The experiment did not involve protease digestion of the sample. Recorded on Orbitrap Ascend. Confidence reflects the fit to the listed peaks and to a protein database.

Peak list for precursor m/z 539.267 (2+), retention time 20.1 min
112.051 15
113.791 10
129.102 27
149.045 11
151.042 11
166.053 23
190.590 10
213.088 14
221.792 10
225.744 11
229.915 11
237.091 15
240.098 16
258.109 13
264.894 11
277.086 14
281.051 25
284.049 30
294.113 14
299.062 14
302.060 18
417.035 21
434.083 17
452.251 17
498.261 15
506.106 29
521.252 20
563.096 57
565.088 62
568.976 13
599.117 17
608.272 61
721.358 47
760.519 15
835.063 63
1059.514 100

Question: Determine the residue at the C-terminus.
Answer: It is methionine (M).

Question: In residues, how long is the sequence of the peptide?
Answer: It has 9 residues.

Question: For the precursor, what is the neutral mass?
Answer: Evaluating 2 × (m/z − 1.00728) gives 1076.519 Da.

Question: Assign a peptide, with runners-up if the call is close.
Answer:
#1 QEVIADKQM[+15.9949] (prob. 99%)

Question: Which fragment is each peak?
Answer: 608.272: y_5; 721.358: y_6; 166.053: y_1; 452.251: b_4-H2O; 240.098: b_2-H2O; 294.113: y_2; 277.086: y_2-NH3; 258.109: b_2

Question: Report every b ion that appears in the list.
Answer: b2.